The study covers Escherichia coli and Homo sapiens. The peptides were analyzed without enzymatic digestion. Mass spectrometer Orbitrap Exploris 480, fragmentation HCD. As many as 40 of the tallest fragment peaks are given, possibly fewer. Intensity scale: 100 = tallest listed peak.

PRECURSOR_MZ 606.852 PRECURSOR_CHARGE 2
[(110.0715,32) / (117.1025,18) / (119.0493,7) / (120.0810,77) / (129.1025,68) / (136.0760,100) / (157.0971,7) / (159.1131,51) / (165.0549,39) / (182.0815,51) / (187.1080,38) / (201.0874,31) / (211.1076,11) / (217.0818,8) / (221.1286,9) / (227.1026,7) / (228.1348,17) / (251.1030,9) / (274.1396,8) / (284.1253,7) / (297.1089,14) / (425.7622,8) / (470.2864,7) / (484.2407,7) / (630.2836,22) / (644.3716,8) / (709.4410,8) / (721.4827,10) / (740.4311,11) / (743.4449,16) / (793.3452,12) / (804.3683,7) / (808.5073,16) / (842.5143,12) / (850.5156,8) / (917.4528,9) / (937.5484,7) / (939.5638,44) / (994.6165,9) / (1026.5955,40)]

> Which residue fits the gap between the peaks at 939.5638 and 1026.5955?
Subtraction gives 87.0317, which matches the residue mass of serine (S) (87.0320).

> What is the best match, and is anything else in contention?
1. SVSPVVRVAVEA | 0.99

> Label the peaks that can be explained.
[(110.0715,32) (?) / (117.1025,18) (?) / (119.0493,7) (?) / (120.0810,77) (?) / (129.1025,68) (?) / (136.0760,100) (?) / (157.0971,7) (?) / (159.1131,51) (a2+) / (165.0549,39) (?) / (182.0815,51) (?) / (187.1080,38) (b2+) / (201.0874,31) (y2-H2O+) / (211.1076,11) (?) / (217.0818,8) (?) / (221.1286,9) (?) / (227.1026,7) (?) / (228.1348,17) (?) / (251.1030,9) (?) / (274.1396,8) (b3+) / (284.1253,7) (?) / (297.1089,14) (?) / (425.7622,8) (?) / (470.2864,7) (y9++) / (484.2407,7) (?) / (630.2836,22) (?) / (644.3716,8) (y6+) / (709.4410,8) (?) / (721.4827,10) (?) / (740.4311,11) (?) / (743.4449,16) (y7+) / (793.3452,12) (?) / (804.3683,7) (?) / (808.5073,16) (?) / (842.5143,12) (y8+) / (850.5156,8) (?) / (917.4528,9) (?) / (937.5484,7) (?) / (939.5638,44) (y9+) / (994.6165,9) (b10+) / (1026.5955,40) (y10+)]

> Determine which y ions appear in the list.
y6, y7, y8, y9 and y10.